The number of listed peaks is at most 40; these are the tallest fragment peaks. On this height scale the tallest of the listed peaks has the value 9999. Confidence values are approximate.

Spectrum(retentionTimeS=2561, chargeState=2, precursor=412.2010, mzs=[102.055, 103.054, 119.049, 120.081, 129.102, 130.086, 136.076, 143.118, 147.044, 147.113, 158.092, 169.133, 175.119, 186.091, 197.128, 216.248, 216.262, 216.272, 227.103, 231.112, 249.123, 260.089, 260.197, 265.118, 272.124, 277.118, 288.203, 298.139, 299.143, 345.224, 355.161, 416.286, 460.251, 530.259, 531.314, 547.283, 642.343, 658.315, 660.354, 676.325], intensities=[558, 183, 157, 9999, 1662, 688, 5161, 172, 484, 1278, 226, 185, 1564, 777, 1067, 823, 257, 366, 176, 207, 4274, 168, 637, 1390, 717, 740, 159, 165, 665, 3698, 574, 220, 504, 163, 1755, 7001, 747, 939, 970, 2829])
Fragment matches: 175.119 is y1+ +R, 288.203 is y2+ +L, 345.224 is y3+ +G, 460.251 is y4+ +N(+0.98), 547.283 is y5+ +S, 676.325 is y6+ +E, 277.118 is b2+ +FE, 158.092 is y1-NH3+, 530.259 is y5-NH3+, 658.315 is y6-H2O+, 249.123 is a2+, 260.089 is internal SN(+0.98)G, 102.055 is imm E, 120.081 is imm F
Top candidate: FESN(+0.98)GLR
Conf.: 0.99
Also possible: -
Modifications: deamidation on N4; Formula: C35H54N10O13; Calculated mass: 822.3872 Da; Error: +0.3 ppm; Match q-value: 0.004; Protein: Nucleoside diphosphate kinase (NAMH_0427, B9L891); Protein positions: 25-31; Observed mass: 822.387 Da; Order taken from the database: none

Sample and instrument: Derived from Nautilia sp. PV-1. Cells lysed in Laemmli buffer with sonication and urea, SDS-PAGE gel bands trypsin-digested, peptides desalted on a precolumn and separated on a 75 µm nano column; label-free spectral counting on Q Exactive HF with nanoelectrospray. Sample details: strain: PV-1; material: cells; genome: NZ_CP026530. Protein digestion was performed with trypsin. MS instrument: Q Exactive HF.